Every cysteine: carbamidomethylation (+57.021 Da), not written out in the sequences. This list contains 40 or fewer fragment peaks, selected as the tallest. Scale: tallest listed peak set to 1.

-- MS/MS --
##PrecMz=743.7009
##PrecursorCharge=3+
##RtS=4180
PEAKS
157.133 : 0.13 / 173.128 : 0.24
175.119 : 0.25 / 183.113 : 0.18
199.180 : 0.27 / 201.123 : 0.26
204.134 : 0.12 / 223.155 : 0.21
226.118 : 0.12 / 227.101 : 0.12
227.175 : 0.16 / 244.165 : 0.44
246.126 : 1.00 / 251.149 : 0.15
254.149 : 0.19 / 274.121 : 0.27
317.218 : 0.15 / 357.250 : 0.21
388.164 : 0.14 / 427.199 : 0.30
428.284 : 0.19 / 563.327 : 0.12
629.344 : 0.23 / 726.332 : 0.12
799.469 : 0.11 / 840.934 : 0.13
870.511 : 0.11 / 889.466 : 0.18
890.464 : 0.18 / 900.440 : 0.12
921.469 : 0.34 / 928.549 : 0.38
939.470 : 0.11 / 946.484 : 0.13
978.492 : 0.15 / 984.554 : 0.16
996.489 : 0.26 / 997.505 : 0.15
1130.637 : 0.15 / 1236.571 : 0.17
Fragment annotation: 428.28 is y4; 984.55 is y9; 921.47 is y16^2+; 978.49 is y17^2+ +N; 274.12 is b2 +CI; 388.16 is b3 +N; 201.12 is y2-17; 889.47 is y16-64^2+; 946.48 is y17-64^2+; 246.13 is a2
Candidate sequences: {"CINPTFIM(+15.99)DHPQIMSPLAK": "tentative, 55%"}
Precursor neutral mass: 2228.081 Da

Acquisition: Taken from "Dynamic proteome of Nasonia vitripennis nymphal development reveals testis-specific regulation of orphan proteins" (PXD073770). Material from Nasonia vitripennis was analysed. Proteolytic enzyme: trypsin. Analysis was carried out on Q Exactive HF.